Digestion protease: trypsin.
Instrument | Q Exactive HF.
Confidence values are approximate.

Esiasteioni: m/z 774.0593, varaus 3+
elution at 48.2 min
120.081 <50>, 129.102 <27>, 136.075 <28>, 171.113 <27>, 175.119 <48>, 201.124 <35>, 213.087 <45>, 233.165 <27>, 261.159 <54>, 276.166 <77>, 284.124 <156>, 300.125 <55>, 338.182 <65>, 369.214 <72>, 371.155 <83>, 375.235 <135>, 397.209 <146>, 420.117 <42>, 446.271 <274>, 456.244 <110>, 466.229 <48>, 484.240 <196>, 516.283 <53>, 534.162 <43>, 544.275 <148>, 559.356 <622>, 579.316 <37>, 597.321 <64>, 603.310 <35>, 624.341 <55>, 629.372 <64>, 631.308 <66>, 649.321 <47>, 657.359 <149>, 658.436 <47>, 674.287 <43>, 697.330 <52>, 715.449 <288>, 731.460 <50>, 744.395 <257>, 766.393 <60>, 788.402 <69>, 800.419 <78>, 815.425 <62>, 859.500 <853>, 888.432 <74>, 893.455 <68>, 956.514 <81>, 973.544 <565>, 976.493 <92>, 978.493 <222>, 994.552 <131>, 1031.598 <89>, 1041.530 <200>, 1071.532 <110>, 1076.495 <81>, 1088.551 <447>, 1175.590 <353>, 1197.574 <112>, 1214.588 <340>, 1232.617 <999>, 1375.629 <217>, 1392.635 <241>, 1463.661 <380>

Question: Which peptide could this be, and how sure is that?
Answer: ISPDAIFLAC[+57.0215]GSDNSGGVLAVTR
Conf.: 98%
Competing matches: none in contention

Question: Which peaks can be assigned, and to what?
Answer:
immonium F	120.081
int. AV	171.113
y(1)	175.119
b(2)	201.124
int. PD	213.087
int. IF-CO	233.165
int. IF	261.159
y(2)	276.166
int. PDA	284.124
int. SPDA	371.155
y(3)	375.235
int. PDAI	397.209
int. C[+57.0215]GSD	420.117
y(4)	446.271
a(5)	456.244
b(5)-H2O	466.229
b(5)	484.240
int. PDAIF	544.275
y(5)	559.356
b(6)-H2O	579.316
b(6)	597.321
int. PDAIFL	657.359
y(6)	658.436
y(7)	715.449
b(7)	744.395
y(9)	859.500
y(10)-NH3	956.514
y(10)	973.544
y(11)-NH3	1071.532
b(10)	1088.551
y(12)	1175.590
b(12)-H2O	1214.588
b(12)	1232.617
y(14)-NH3	1375.629
y(14)	1392.635

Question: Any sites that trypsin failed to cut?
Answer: Count: 0.